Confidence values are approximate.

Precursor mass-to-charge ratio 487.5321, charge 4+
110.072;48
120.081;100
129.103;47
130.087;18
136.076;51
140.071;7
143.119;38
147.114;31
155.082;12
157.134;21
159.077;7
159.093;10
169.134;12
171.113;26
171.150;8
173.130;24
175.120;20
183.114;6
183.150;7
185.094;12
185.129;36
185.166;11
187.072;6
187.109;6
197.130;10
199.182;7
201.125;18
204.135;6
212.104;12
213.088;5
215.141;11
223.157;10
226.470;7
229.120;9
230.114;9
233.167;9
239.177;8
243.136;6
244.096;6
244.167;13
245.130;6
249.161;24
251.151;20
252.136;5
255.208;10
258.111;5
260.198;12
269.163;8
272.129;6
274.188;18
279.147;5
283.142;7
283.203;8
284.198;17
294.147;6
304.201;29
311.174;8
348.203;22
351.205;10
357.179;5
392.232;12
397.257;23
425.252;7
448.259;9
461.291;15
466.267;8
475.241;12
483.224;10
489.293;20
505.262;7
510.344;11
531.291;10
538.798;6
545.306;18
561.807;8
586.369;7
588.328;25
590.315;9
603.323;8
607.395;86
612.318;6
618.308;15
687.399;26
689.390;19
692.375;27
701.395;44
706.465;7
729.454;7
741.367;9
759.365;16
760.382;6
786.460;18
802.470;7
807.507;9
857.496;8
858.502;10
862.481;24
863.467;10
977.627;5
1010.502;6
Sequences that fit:
- QTVGDKFPPGLTVPLHLK	0.99
Theoretical neutral mass: 1946.0989 Da; Precursor error: +0.2 ppm; Matched intensity: 37%; Bond coverage: 10 of 17; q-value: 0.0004; Neutral mass: 1946.099 Da; Residues whose order the peaks leave open: Q1-T2, V3-F7, G10-L11
Annotation:
147.114 y1
260.198 y2
397.257 y3
510.344 y4
607.395 y5
304.201 y5^2+
706.465 y6
807.507 y7
977.627 y9
586.369 y11^2+
230.114 b2
129.103 y1-H2O
130.087 y1-NH3
212.104 b2-H2O
213.088 b2-NH3
311.174 b3-H2O
483.224 b5-H2O
759.365 b7-NH3
1010.502 b10-NH3
505.262 b10-H2O^2+
561.807 b11-H2O^2+
252.136 internal PPG
348.203 internal PLH
461.291 internal PLHL
466.267 internal PPGLT
110.072 immonium H
120.081 immonium F

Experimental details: Proteins were digested with trypsin. Ion dissociation was performed by HCD.